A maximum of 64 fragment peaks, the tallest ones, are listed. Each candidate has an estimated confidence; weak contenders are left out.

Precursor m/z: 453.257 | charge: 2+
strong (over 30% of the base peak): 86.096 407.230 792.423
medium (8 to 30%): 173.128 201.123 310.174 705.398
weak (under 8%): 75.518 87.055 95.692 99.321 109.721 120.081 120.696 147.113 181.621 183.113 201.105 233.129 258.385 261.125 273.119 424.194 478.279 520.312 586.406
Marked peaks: 147.113 is y1 | 310.174 is y2 | 407.230 is y3 | 520.312 is y4 | 705.398 is y6 | 792.423 is y7 | 201.123 is b2 | 183.113 is b2-H2O | 173.128 is a2 | 233.129 is PY-CO internal | 261.125 is PY internal | 273.119 is SAN internal | 86.096 is imm(L/I) | 87.055 is imm(N)
First choice: ISANLPYK (confident, 99%)
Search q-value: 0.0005; Neutral mass: 904.499 Da; Order not shown by the fragments: A3-N4

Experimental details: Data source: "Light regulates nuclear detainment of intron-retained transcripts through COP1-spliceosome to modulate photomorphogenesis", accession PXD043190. The analysed material came from Arabidopsis thaliana. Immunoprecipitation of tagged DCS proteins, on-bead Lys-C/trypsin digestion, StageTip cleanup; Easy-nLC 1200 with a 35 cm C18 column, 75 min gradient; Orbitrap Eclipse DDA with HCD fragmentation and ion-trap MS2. Recorded for this sample: genotype: DCS2 overexpression (YFP tag); treatment: immunoprecipitation bait DCS2 (YFP tag). The digest was prepared with trypsin. For these spectra the fragmentation method was HCD.